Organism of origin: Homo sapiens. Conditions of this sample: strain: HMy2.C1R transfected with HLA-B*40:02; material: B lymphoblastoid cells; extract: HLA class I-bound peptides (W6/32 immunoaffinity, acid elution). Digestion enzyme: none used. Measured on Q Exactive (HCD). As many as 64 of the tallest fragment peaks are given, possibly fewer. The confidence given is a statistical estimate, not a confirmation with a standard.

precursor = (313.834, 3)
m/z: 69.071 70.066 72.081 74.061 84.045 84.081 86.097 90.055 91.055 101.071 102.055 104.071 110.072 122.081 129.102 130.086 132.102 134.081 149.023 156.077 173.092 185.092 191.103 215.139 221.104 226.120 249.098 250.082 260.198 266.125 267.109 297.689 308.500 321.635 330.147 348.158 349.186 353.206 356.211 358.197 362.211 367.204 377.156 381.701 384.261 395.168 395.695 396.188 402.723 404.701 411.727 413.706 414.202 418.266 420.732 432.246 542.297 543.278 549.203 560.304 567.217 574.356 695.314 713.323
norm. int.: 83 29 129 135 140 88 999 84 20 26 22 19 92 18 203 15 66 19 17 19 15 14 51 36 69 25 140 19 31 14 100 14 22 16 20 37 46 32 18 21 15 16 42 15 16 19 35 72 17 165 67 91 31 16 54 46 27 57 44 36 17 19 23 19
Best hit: IEHQGDKL (confidence 0.99)
Modified residues: none; Elemental formula: C40H66N12O14; Calculated mass: 938.4821 Da; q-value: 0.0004; Source protein: Outer dense fiber protein 2 (ODF2, Q5BJF6); Species: Homo sapiens; Observed mass: 938.480 Da; Residues the ladder does not order: G5-D6
Identified fragments:
ion	m/z
y1	132.10
y2	260.20
y4	432.25
y5	560.30
y6²⁺	349.19
y7²⁺	413.71
b7²⁺	404.70
y3-NH3	358.20
y5-H2O	542.30
y5-NH3	543.28
b7-H2O²⁺	395.70
b7-NH3²⁺	396.19
a2	215.14
internal EH-H2O	249.10
internal HQ	266.13
internal EH	267.11
internal EHQ-H2O	377.16
internal EHQ	395.17
Imm-E-H2O	84.05
Imm-K-NH3	84.08
Imm-L/I	86.10
Imm-Q	101.07
Imm-E	102.06
Imm-H	110.07